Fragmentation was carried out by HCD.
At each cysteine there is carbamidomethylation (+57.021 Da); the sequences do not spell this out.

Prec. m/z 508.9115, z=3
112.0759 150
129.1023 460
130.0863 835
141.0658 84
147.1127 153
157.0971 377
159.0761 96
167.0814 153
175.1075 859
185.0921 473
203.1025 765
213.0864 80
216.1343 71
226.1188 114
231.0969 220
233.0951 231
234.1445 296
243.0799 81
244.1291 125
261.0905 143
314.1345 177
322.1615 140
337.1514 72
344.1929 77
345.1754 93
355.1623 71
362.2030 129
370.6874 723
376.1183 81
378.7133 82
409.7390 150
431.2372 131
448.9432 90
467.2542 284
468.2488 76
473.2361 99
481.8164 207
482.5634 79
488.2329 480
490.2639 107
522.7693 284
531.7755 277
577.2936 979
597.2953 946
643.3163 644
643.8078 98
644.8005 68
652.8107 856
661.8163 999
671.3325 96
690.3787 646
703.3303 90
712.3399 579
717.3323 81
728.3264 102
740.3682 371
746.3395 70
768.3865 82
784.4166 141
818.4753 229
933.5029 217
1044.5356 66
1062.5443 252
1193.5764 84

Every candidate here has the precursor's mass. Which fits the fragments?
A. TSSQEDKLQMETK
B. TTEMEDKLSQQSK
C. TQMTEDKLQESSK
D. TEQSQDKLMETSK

B, peptide TTEMEDKLSQQSK. Matches among the b and y ions: 2 for A, 17 for B, 3 for C and 4 for D.

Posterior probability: 0.99
Assignments: y11++ (661.8163), y5+ (577.2936), y10++ (597.2953), a2+ (175.1075), y11-H2O++ (652.8107), y1-NH3+ (130.0863), b2+ (203.1025), y6+ (690.3787), y12++ (712.3399), b2-H2O+ (185.0921), y1-H2O+ (129.1023), y2+ (234.1445), y8++ (467.2542), y9-H2O++ (522.7693), y9++ (531.7755), y9+ (1062.5443), int(EM-CO) (233.0951), y7+ (818.4753), int(TE) (231.0969), y8+ (933.5029), b3-H2O+ (314.1345), y1+ (147.1127), y7++ (409.7390), int(EM) (261.0905), y3+ (362.2030), int(DK) (244.1291), y4+ (490.2639), y4-NH3+ (473.2361), y3-NH3+ (345.1754), y12-H2O++ (703.3303), y10+ (1193.5764), int(EM-H2O) (243.0799), int(MED) (376.1183), int(TE-H2O) (213.0864), y3-H2O+ (344.1929), y2-H2O+ (216.1343), y9-H2O+ (1044.5356)